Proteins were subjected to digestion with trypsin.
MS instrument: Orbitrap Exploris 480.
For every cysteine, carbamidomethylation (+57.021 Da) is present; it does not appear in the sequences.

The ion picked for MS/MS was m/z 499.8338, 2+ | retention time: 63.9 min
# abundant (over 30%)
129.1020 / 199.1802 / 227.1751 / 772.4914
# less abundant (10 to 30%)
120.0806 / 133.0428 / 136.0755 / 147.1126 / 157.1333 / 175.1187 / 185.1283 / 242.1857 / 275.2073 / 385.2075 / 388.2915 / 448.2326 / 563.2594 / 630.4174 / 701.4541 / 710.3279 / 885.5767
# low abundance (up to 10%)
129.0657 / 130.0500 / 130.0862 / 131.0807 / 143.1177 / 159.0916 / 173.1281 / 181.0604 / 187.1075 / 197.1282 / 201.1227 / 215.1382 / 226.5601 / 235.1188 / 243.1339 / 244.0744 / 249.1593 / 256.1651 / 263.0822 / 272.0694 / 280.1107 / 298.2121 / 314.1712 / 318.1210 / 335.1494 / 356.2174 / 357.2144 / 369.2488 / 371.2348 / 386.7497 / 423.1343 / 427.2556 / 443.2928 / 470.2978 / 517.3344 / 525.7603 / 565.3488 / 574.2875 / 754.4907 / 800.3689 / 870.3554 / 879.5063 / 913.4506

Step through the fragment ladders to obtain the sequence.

Precursor m/z = 499.8338, charge = 2+, neutral mass = 997.653 Da.

y series read C-terminus first; origin at water plus a proton (19.018):
y1 147.1126: +128.0948 = K
y2 275.2073: +128.0947 = K
y3 388.2915: +113.0842 = L/I
y4 517.3344: +129.0429 = E
y5 630.4174: +113.0830 = L/I
y6 701.4541: +71.0367 = A
y7 772.4914: +71.0373 = A
y8 885.5767: +113.0853 = L/I
Last y ion to whole peptide (MH+): 113.08 = L/I

b series, read from the N-terminus, starting from a proton (1.007):
b2 227.1751: +226.1678 = possibly L/I + L/I
b3 298.2121: +71.0370 = A
b4 369.2488: +71.0367 = A

Peptide: ILAAIELKK | calculated mass: 997.654 Da. The mass differences alone cannot distinguish L from I.

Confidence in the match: almost certain
Ions assigned: y7 (772.4914), a2 (199.1802), b2 (227.1751), y1-H2O (129.1020), y8 (885.5767), y6 (701.4541), int AAIE (385.2075), y2 (275.2073), int LA-CO (157.1333), y3 (388.2915), y1 (147.1126), int LK (242.1857), int LA (185.1283), y5 (630.4174), int LAA (256.1651), y4 (517.3344), b3 (298.2121), y8^2 (443.2928), int IE (243.1339), int AIE (314.1712), y1-NH3 (130.0862), y7^2 (386.7497), b4 (369.2488), int IE-CO (215.1382), int IEL (356.2174), int AIEL (427.2556)